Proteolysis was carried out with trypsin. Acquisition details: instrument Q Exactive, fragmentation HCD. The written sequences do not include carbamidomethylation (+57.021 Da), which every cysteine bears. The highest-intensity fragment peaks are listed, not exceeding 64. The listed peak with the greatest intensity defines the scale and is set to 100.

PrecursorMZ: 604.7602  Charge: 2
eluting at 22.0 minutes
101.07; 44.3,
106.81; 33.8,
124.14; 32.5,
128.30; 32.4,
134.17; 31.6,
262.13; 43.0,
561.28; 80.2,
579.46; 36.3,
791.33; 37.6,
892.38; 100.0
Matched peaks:
y(7) 561.28
y(9) +DD 791.33
y(10) +T 892.38
Q immonium 101.07
Best candidate: STQTDDGGGASGR [0.90]
Modified residues: none | Error: -0.6 ppm | Backbone bonds with an ion: 3 of 12 | Neutral mass: 1207.506 Da